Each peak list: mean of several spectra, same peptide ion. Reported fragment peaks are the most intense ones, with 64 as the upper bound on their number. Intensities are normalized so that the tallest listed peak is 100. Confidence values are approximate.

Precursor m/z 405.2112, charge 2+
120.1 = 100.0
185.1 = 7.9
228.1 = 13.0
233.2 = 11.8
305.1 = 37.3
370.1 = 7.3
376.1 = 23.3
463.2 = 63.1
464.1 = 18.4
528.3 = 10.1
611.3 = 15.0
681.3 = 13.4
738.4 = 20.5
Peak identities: [(305.1, "y3 +SAK"), (376.1, "y4 +A"), (463.2, "y5 +S"), (681.3, "y7 +AF"), (738.4, "y8 +G"), (370.1, "y8(2+)"), (120.1, "imm F"), (464.1, "y5 13C")]
Call: AGAFSASAK
Est. probability: 99%
Molecular formula: C35H56N10O12
Monoisotopic mass: 808.4079 Da
Matched intensity: 83%
Cleavages seen: 5 of 8
Residues whose order the peaks leave open: A3-F4, S7-K9

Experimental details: The sample comes from Zea mays. Fragment ions were generated by HCD. The fragment scans are low resolution (about ±0.5 m/z).